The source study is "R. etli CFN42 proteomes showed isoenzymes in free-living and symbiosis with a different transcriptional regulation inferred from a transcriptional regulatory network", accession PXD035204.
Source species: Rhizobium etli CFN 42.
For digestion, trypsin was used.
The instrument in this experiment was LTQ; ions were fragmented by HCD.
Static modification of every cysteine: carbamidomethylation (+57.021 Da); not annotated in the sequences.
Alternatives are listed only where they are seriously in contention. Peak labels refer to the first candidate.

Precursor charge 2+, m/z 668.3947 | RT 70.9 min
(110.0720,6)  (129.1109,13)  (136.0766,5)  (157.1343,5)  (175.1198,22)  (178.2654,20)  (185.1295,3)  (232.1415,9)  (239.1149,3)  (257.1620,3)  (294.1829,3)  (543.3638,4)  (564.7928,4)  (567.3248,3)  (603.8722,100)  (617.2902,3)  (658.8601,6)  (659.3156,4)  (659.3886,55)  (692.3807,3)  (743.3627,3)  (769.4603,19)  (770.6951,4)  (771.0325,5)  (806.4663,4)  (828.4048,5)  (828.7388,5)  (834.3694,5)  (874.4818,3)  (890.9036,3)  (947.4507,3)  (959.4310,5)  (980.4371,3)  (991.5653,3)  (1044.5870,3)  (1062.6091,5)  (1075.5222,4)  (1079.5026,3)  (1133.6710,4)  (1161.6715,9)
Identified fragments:
175.1198	y1
543.3638	y5
769.4603	y7
603.8722	y11++
567.3248	b5
991.5653	b9
1062.6091	b10
1161.6715	b11
257.1620	y2-NH3
874.4818	b8-H2O
1044.5870	b10-H2O
1133.6710	a11
659.3886	p-H2O++
157.1343	internal-LA-CO
185.1295	internal-LA
Peptide candidates: {"EPLARPEVVAVR": "very high, 99%"}
Modified residues: none | Molecular formula: C59H102N18O17 | Theoretical neutral mass: 1334.7670 Da | Error: +5.8 ppm | Matched intensity: 65% | Bond coverage: 6 of 11 | Protein: Pantothenate synthetase (panC, Q2JZU1) | Position in protein: 234-245 | Species: Rhizobium etli | Measured neutral mass: 1334.775 Da